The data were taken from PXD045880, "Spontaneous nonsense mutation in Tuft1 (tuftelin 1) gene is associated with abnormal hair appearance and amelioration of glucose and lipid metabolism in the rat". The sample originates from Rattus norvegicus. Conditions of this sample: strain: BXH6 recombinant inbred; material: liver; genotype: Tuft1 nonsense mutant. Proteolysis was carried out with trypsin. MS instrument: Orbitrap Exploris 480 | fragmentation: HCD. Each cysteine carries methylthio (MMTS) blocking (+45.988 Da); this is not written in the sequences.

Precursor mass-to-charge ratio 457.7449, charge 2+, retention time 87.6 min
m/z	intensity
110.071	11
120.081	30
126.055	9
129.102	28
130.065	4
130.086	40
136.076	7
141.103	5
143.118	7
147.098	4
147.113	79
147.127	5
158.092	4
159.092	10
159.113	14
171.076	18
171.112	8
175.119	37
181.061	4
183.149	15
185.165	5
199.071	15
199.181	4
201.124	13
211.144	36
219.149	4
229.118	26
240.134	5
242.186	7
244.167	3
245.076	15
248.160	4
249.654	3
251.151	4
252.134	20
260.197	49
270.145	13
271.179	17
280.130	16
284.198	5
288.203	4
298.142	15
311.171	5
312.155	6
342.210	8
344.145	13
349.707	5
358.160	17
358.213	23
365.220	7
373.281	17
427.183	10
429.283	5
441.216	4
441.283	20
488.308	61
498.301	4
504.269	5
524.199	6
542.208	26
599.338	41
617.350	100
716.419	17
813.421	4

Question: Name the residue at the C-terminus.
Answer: Lysine, written K.

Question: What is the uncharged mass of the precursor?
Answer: 913.475 Da; that is (m/z − 1.00728) times 2.

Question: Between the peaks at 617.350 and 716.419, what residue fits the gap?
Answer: Gap of 99.069 observed, consistent with residue mass 99.068 for valine (V).

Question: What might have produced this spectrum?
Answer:
* (-17.03)-QSVEDILK, high, 99%

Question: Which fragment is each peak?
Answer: y1 = 147.11; y2 = 260.20; y3 = 373.28; y4 = 488.31; y5 = 617.35; y6 = 716.42; b2 = 199.07; b3 = 298.14; b4 = 427.18; b5 = 542.21; y1-H2O = 129.10; y1-NH3 = 130.09; y2-H2O = 242.19; y5-H2O = 599.34; y6-H2O++ = 349.71; b2-H2O = 181.06; b3-H2O = 280.13; b5-H2O = 524.20; a2 = 171.08; a3 = 270.15; int VE-CO = 201.12; int VE = 229.12; int ED = 245.08; int VED = 344.15; int EDI = 358.16

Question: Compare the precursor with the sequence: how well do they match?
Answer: The mass error is -0.5 ppm, as the calculated m/z is 457.7451.

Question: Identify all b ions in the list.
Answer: b2, b3, b4 and b5.